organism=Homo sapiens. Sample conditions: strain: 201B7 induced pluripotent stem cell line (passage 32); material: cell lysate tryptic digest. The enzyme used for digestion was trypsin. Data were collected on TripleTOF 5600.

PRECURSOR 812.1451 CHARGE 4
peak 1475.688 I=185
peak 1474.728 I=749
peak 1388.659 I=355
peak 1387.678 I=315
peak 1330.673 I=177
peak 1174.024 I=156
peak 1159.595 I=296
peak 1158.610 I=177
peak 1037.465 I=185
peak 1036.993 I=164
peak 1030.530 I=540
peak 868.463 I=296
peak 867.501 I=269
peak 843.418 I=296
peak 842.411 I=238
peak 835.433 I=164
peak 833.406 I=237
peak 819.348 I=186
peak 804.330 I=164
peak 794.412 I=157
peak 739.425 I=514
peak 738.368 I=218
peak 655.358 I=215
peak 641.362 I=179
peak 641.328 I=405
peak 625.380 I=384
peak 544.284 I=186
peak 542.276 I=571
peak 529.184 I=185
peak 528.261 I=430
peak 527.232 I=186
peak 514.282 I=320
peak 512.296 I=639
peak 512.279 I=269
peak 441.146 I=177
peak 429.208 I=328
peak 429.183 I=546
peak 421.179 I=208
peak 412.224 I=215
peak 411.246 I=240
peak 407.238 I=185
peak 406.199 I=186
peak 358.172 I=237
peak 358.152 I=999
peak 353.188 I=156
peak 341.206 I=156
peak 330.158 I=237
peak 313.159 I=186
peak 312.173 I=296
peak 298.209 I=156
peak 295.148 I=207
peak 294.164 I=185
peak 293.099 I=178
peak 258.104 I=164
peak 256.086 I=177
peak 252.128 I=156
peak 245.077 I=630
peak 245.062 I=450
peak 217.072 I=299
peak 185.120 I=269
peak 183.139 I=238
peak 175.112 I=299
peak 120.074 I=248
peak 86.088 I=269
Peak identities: b2+ (245.077), y2-NH3+ (295.148), y2+ (312.173), y3+ (411.246), internal-NPLS (412.224), y4+ (512.296), b5+ (542.276), y5+ (625.380), b6+ (641.362), y6+ (739.425), y14++ (794.412), y8+ (1030.530), y9+ (1158.610), y11+ (1330.673), y12+ (1387.678), y13+ (1474.728)
Call: DEIALVLFGTDGTDNPLSGGDQYQNITVHR - 0.90
Monoisotopic mass: 3244.5636 Da | Error: -3.8 ppm | Intensity explained: 33% | Source protein: X-ray repair cross-complementing protein 5 (XRCC5, P13010) | Position in protein: 52-81 | Protein's organism: Homo sapiens | Measured neutral mass: 3244.551 Da